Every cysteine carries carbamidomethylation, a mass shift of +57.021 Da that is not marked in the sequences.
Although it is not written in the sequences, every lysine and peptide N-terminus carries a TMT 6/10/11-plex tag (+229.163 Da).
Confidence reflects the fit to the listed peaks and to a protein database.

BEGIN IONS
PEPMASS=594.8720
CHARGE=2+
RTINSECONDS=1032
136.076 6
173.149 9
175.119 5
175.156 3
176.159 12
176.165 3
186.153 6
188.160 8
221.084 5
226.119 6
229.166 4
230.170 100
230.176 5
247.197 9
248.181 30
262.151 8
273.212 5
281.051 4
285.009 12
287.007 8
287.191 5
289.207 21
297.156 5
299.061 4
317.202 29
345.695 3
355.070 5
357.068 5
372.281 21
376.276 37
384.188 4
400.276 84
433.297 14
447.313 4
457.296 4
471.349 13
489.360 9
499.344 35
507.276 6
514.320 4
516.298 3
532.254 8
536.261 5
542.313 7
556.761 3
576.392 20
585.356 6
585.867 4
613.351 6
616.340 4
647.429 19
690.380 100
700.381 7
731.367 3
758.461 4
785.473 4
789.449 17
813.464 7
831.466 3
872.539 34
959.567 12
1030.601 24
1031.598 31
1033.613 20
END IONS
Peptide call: SPQASIK [tentative]; or SPQASLK [tentative]
Precursor neutral mass: 1187.729 Da
Peak assignments, taking the likeliest candidate: tag ion 230.170, y1 376.276, y6 872.539, b1 317.202, a1 289.207, y3 576.392, y4 647.429, y2-H2O 471.349, y2 489.360, b5 700.381, b6 813.464, b3 542.313, b4 613.351, a4 585.356, int. PQA 297.156, int. PQAS 384.188, y5-NH3 758.461, precursor-H2O++ 585.867, a6 785.473, a3 514.320

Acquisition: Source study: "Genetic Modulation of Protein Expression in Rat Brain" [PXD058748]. Source organism: Rattus norvegicus. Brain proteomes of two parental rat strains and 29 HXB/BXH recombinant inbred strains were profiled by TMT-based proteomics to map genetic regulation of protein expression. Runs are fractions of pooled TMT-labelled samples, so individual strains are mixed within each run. Recorded for this sample: material: whole brain. The proteins underwent trypsin digestion. Instrument: Orbitrap Fusion (fragmentation by HCD).